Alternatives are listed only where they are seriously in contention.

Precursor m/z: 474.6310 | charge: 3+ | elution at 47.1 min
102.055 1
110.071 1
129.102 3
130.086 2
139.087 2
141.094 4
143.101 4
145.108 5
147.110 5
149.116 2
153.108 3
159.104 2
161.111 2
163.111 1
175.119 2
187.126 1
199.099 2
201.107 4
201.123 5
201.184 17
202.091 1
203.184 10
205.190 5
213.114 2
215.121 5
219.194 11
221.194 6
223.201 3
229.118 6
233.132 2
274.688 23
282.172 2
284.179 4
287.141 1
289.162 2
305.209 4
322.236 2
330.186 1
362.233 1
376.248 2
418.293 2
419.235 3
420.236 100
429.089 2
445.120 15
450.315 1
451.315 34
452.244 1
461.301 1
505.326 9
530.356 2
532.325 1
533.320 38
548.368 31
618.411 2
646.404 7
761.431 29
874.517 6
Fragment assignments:
- y1, 451.315
- y2, 548.368
- y2^2, 274.688
- b1, 420.236
- b2, 533.320
- b3, 646.404
- b4, 761.431
- b5, 874.517
- y2-18, 530.356
- a2, 505.326
- a3, 618.411
- int ID-28, 201.123
- int ID, 229.118
- tag ion, 305.209
Match: [+304.2054]-DIIDIPK[+304.2054]
Confidence: almost certain, 99%
Modifications: an iTRAQ 8-plex tag on the N-terminus and an iTRAQ 8-plex tag on K7 | Formula: C51[13C]14H112N14[15N]2O18 | Calculated mass: 1420.8751 Da | Share of listed intensity explained: 66% | Bond coverage: 6 of 6 | Residues the ladder does not order: none

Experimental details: The biological source of the sample is Rattus rattus. Digestion enzyme: trypsin. Fragmentation: HCD; instrument: LTQ Orbitrap Velos.